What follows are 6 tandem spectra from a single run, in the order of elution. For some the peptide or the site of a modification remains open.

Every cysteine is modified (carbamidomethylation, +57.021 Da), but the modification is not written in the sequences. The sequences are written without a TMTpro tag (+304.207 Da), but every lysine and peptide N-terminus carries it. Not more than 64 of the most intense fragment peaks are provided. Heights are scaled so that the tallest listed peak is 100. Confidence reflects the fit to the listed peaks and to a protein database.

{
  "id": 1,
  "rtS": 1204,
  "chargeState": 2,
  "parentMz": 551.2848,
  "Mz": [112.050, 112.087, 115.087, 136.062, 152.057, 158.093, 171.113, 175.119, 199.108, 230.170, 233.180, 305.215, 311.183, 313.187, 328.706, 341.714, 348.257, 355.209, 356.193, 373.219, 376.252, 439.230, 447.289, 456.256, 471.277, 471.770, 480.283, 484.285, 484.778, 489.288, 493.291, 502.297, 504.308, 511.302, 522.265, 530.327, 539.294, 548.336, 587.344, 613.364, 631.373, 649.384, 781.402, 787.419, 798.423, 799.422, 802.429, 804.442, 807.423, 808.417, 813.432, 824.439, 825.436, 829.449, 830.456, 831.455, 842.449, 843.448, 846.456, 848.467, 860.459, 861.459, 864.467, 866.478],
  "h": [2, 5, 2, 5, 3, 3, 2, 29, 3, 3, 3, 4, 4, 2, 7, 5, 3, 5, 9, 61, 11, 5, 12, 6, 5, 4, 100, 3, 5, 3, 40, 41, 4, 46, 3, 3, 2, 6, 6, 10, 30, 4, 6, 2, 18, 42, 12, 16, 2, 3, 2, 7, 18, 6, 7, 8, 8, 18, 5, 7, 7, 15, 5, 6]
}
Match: AATT[+79.9663]PTR (0.90)
Modifications: phosphorylation on T4
Elemental formula: C37[13C]7H78N11[15N]2O17P
Monoisotopic mass: 1100.5552 Da
Mass error: -0.1 ppm
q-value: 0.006
Source protein: Nucleolar and coiled-body phosphoprotein 1 (NOLC1, Q14978)
Taxon: Homo sapiens
Observed mass: 1100.555 Da
Stretches of unproven order: P5-T6
Fragment assignments: 175.119 is y1; 373.219 is y3; 376.252 is b1; 447.289 is b2; 548.336 is b3; 158.093 is y1-NH3; 355.209 is y3-H2O; 356.193 is y3-NH3; 456.256 is y4-H3PO4; 530.327 is b3-H2O; 631.373 is b4-H3PO4; 348.257 is a1; 502.297 is prec-H3PO4++; 112.087 is imm(R-NH3); 305.215 is cleaved tag

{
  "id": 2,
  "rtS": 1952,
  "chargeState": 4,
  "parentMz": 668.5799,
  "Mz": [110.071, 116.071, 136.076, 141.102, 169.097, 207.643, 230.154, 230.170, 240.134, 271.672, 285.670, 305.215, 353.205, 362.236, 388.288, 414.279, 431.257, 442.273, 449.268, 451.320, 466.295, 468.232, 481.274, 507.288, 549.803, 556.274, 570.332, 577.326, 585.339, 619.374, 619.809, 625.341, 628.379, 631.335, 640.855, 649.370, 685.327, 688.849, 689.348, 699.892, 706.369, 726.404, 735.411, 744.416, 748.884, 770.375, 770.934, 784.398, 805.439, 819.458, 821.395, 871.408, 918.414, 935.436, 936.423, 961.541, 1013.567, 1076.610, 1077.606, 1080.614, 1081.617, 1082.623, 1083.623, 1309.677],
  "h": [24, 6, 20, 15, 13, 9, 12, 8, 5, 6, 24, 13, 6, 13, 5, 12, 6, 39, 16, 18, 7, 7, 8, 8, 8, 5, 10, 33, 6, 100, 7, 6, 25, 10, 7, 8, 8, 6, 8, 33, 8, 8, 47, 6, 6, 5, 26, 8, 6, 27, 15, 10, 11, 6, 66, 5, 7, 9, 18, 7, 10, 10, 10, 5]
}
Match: GSQEDDPAATQRPPS[+79.9663]NGGAK (0.99)
Modifications: phosphorylation on S15
Elemental formula: C95[13C]14H178N29[15N]4O42P
Monoisotopic mass: 2670.2896 Da
Mass error: +0.3 ppm
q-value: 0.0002
Source protein: Transcription factor 20 (TCF20, Q9UGU0)
Taxon: Homo sapiens
Observed mass: 2670.290 Da
Stretches of unproven order: P7-A8, T10-R12, P13-A19
Fragment assignments: 451.320 is y1; 556.274 is y8++; 748.884 is y11++; 784.398 is y12++; 362.236 is b1; 449.268 is b2; 577.326 is b3; 706.369 is b4; 821.395 is b5; 936.423 is b6; 619.374 is y4-NH3; 819.458 is y6-H3PO4; 1013.567 is y8-H3PO4; 507.288 is y8-H3PO4++; 585.339 is y9-H3PO4++; 649.370 is y10-H3PO4++; 699.892 is y11-H3PO4++; 735.411 is y12-H3PO4++; 770.934 is y13-H3PO4++; 431.257 is b2-H2O; 689.348 is b4-NH3; 918.414 is b6-H2O; 141.102 is internal-PA-CO; 169.097 is internal-PA; 240.134 is internal-PAA; 625.341 is internal-PAATQR; 305.215 is cleaved tag

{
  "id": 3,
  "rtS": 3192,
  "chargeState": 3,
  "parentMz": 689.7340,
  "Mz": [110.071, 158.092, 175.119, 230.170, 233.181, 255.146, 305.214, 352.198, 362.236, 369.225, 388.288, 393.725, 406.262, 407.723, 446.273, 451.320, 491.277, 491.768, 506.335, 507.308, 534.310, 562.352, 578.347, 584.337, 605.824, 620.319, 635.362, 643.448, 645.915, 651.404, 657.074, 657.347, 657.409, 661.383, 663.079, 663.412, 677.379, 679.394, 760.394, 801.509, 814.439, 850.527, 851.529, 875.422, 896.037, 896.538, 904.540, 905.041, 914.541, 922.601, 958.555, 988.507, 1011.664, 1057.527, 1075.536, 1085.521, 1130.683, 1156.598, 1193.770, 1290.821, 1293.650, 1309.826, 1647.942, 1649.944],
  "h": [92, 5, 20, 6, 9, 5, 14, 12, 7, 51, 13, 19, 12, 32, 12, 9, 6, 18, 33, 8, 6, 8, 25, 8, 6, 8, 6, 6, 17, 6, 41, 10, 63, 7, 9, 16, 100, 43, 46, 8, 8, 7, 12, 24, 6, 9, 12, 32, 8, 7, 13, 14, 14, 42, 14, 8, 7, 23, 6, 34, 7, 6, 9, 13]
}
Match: TTATPLS[+79.9663]PLKPPR (0.99)
Modifications: phosphorylation on S7
Elemental formula: C78[13C]14H158N19[15N]4O27P
Monoisotopic mass: 2066.1786 Da
Mass error: +0.7 ppm
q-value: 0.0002
Source protein: Zinc finger matrin-type protein 4 (ZMAT4, Q9H898)
Taxon: Homo sapiens
Observed mass: 2066.180 Da
Stretches of unproven order: P5-S7, P8-K10
Fragment assignments: 175.119 is y1; 369.225 is y3; 1011.664 is y6; 506.335 is y6++; 406.262 is b1; 507.308 is b2; 578.347 is b3; 679.394 is b4; 158.092 is y1-NH3; 255.146 is y2-NH3; 352.198 is y3-NH3; 1193.770 is y8-H3PO4; 1290.821 is y9-H3PO4; 645.915 is y9-H3PO4++; 661.383 is b4-H2O; 958.555 is b7-H3PO4; 651.404 is a4; 657.074 is prec-H3PO4+++; 643.448 is internal-PLK; 305.214 is cleaved tag; 657.409 is prec-H3PO4+++ 13C

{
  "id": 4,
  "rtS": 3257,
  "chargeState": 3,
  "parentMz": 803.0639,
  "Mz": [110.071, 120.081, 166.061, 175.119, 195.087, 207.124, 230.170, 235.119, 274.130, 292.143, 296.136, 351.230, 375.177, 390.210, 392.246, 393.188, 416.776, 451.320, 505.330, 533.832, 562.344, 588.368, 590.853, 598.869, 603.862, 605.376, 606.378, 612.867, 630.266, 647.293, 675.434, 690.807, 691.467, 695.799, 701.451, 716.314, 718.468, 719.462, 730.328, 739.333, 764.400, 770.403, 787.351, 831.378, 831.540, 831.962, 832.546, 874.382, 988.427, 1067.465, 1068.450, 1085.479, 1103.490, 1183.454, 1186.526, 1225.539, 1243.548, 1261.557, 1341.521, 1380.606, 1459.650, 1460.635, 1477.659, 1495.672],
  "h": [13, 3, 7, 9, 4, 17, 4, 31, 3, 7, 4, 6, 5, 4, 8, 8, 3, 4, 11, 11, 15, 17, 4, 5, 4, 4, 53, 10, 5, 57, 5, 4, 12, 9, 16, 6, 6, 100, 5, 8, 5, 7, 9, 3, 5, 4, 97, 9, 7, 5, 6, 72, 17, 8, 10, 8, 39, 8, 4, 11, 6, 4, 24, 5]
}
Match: SLTLLPHGTPNSAS[+79.9663]PCSQR (0.98)
Modifications: phosphorylation on S14
Elemental formula: C92[13C]7H165N28[15N]2O35PS
Monoisotopic mass: 2406.1687 Da
Mass error: +0.5 ppm
Source protein: Oxysterol-binding protein-related protein 10 (OSBPL10, Q9BXB5)
Taxon: Homo sapiens
Observed mass: 2406.170 Da
Stretches of unproven order: P6-H7, P10-S14, P15-C16, S17-Q18
Fragment assignments: 175.119 is y1; 390.210 is y3; 647.293 is y5; 1183.454 is y10; 1341.521 is y12; 392.246 is b1; 505.330 is b2; 606.378 is b3; 719.462 is b4; 832.546 is b5; 533.832 is b7++; 562.344 is b8++; 612.867 is b9++; 630.266 is y5-NH3; 716.314 is y6-H3PO4; 787.351 is y7-H3PO4; 874.382 is y8-H3PO4; 988.427 is y9-H3PO4; 1085.479 is y10-H3PO4; 1186.526 is y11-H3PO4; 1243.548 is y12-H3PO4; 1380.606 is y13-H3PO4; 690.807 is y13-H3PO4++; 1477.659 is y14-H3PO4; 739.333 is y14-H3PO4++; 588.368 is b3-H2O; 701.451 is b4-H2O; 603.862 is b9-H2O++; 831.962 is b14-H3PO4++; 691.467 is a4; 770.403 is prec-H3PO4+++; 195.087 is internal-HG; 207.124 is internal-PH-CO; 235.119 is internal-PH; 292.143 is internal-PHG; 296.136 is internal-HGT; 393.188 is internal-PHGT; 110.071 is imm(H)

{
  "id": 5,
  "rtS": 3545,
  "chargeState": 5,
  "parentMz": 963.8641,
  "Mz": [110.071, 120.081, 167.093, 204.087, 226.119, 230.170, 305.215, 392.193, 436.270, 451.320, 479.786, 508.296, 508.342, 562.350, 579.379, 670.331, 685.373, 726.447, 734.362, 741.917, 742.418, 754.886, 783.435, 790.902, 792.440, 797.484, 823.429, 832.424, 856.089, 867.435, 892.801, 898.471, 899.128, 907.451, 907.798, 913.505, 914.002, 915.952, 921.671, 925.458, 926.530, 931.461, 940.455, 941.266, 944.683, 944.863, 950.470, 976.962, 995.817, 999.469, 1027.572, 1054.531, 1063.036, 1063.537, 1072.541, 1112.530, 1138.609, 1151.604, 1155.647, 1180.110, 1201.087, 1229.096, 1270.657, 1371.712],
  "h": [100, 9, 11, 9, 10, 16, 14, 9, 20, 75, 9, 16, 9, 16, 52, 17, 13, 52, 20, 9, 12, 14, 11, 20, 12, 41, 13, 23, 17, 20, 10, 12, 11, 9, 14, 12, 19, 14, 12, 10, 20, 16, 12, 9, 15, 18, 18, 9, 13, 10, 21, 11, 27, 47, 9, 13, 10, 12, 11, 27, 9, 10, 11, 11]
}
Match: VERLS[+79.9663]SGPEQITLEASSTEGHPGAPS[+79.9663]PQHTDQTEAFQK (0.85); VERLSS[+79.9663]GPEQITLEASSTEGHPGAPS[+79.9663]PQHTDQTEAFQK (0.10)
Positional isomers that this scan does not fully resolve.
Modifications: phosphorylation on S5 and phosphorylation on S26
Elemental formula: C187[13C]14H320N52[15N]4O76P2
Monoisotopic mass: 4814.2723 Da
Mass error: +2.5 ppm
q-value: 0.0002
Source protein: Pyridoxal-dependent decarboxylase domain-containing protein 1 (PDXDC1, Q6P996)
Taxon: Homo sapiens
Observed mass: 4814.284 Da
Stretches of unproven order: V1-E9, T12-A24, P25-S26, P27-Q28, D31-Q32
Fragment assignments, assuming the first: 451.320 is y1; 579.379 is y2; 726.447 is y3; 797.484 is y4; 926.530 is y5; 1027.572 is y6; 1270.657 is y8; 1371.712 is y9; 754.886 is y10++; 867.435 is y12++; 999.469 is y14++; 670.331 is b9++; 734.362 is b10++; 790.902 is b11++; 562.350 is y2-NH3; 1138.609 is y7-NH3; 950.470 is y14-H3PO4++; 1063.036 is y17-H3PO4++; 436.270 is b5-H3PO4++; 479.786 is b6-H3PO4++; 508.296 is b7-H3PO4++; 685.373 is b10-H3PO4++; 741.917 is b11-H3PO4++; 792.440 is b12-H3PO4++; 832.424 is b12-H2O++; 913.505 is b14-H3PO4++; 226.119 is internal-PQ; 110.071 is imm(H); 120.081 is imm(F); 305.215 is cleaved tag; 742.418 is b11-H3PO4++ 13C; 914.002 is b14-H3PO4++ 13C; 1063.537 is y17-H3PO4++ 13C

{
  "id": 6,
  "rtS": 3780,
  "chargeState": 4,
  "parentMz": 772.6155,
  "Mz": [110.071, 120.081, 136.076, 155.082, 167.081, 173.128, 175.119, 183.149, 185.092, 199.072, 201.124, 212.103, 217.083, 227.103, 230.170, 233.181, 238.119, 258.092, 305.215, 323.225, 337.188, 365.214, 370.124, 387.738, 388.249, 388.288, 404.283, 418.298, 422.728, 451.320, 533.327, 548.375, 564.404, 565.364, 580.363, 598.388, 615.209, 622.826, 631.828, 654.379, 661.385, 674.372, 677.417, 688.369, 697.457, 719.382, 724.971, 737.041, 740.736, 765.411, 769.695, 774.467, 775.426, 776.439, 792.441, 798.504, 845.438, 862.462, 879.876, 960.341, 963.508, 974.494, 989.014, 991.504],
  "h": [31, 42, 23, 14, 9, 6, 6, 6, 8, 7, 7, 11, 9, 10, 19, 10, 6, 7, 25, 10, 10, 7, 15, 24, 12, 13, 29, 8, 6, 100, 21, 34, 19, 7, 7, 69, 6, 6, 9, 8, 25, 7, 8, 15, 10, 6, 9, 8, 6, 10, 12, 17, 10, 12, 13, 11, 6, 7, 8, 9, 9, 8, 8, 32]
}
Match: VEQNSEPCAGS[+79.9663]SSESDLQTVFK (0.25); VEQNSEPCAGSS[+79.9663]SESDLQTVFK (0.20); VEQNSEPCAGSSS[+79.9663]ESDLQTVFK (0.20); VEQNSEPCAGSSSES[+79.9663]DLQTVFK (0.20)
Positional isomers that this scan does not fully resolve.
Source protein: Putative E3 ubiquitin-protein ligase UBR7 (UBR7, Q8N806)
Taxon: Homo sapiens
Observed mass: 3086.433 Da
Fragment assignments, assuming the first: 451.320 is y1; 598.388 is y2; 697.457 is y3; 798.504 is y4; 404.283 is b1; 533.327 is b2; 661.385 is b3; 775.426 is b4; 862.462 is b5; 991.504 is b6; 845.438 is b5-NH3; 963.508 is a6; 120.081 is imm(F); 305.215 is cleaved tag

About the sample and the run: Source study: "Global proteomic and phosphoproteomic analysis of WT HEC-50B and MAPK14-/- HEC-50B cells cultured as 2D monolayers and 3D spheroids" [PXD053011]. Sample: Homo sapiens. Sample conditions: strain: HEC-50B; material: cells; time: 12 days culture; extract: phosphopeptides (Fe-NTA enrichment); mixed conditions: wild type and MAPK14 knockout, 2D monolayer and 3D spheroid; fraction: 1. Enzyme used for proteolysis: trypsin. Spectra were acquired by HCD fragmentation; the instrument was Orbitrap Exploris 480.